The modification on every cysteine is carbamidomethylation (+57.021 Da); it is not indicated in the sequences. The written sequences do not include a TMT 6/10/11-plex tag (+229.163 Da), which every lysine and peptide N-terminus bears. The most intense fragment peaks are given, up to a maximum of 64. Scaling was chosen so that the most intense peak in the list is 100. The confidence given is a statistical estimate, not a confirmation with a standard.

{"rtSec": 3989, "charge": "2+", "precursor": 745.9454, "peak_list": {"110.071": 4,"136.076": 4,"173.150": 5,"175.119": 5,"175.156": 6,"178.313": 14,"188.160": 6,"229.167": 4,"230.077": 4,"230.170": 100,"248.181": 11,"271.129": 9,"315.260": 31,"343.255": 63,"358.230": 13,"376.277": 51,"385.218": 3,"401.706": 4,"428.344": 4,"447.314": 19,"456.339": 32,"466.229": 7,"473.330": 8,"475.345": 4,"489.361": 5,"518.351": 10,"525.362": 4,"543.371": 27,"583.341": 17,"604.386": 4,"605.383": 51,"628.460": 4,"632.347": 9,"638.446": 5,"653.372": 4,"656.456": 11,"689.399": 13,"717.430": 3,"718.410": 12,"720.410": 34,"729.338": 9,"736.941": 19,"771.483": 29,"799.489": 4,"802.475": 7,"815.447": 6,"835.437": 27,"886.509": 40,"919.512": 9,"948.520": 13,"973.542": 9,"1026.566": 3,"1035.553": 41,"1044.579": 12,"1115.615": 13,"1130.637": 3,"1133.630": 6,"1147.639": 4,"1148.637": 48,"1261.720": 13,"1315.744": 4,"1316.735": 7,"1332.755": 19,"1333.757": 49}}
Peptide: ILSIDDSAAK
Probability correct: 99%
Calculated monoisotopic mass: 1489.8758 Da; Mass error: +0.3 ppm; Backbone bonds with an ion: 9 of 9; Observed mass: 1489.876 Da
Matched peaks: intact tag = 230.170; a1 = 315.260; b1 = 343.255; y1 = 376.277; a2 = 428.344; y2 = 447.314; b2 = 456.339; y3 = 518.351; b3-H2O = 525.362; b3 = 543.371; y4 = 605.383; a4 = 628.460; b4-H2O = 638.446; b4 = 656.456; y5 = 720.410; p-H2O(2+) = 736.941; b5 = 771.483; y6 = 835.437; b6 = 886.509; y7 = 948.520; b7 = 973.542; b8-H2O = 1026.566; y8 = 1035.553; b8 = 1044.579; b9 = 1115.615; y9-H2O = 1130.637; y9 = 1148.637

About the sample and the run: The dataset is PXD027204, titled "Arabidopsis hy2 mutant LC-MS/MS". The sample was obtained from Arabidopsis thaliana. Experimental condition: strain: Col-4; material: seedlings; genotype: wild type; medium: half-strength Murashige and Skoog, 1% sucrose, agar; fraction: 5. enzyme=trypsin. Instrument and fragmentation method: Orbitrap Fusion Lumos, HCD.